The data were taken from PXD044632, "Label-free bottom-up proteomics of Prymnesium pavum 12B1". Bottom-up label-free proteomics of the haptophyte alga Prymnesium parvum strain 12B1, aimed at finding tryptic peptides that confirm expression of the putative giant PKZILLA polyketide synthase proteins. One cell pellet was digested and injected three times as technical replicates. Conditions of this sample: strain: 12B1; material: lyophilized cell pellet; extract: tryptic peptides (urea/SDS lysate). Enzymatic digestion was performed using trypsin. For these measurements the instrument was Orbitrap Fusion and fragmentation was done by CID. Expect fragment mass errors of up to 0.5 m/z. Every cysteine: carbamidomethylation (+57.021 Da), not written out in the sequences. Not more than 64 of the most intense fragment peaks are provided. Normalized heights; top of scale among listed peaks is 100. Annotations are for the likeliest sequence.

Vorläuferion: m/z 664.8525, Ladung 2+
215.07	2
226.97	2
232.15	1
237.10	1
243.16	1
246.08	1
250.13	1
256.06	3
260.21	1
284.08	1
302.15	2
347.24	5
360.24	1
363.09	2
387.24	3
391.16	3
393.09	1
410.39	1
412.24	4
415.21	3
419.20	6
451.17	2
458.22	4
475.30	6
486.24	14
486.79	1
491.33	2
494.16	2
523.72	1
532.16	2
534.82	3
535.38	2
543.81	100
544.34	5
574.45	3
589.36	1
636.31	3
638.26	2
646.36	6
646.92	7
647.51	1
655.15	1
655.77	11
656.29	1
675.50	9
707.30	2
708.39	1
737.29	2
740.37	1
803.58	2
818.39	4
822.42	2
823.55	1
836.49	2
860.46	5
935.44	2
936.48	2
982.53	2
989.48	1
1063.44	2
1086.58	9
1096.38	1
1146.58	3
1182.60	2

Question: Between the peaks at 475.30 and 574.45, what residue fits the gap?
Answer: They sit 99.15 apart, and that matches valine (V) (residue mass 99.07).

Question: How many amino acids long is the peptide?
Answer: A total of 12 residues.

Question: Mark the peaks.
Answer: 347.24 (y3), 475.30 (y4), 574.45 (y5), 675.50 (y6), 860.46 (y8), 1086.58 (y10), 543.81 (y10^2+), 458.22 (y4-NH3), 486.24 (y9-H2O^2+), 534.82 (y10-H2O^2+), 636.31 (b6-H2O), 215.07 (a2), 655.77 (prec-H2O^2+)

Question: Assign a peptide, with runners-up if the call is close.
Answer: ELPEGQTVQSLK (prob. 0.99)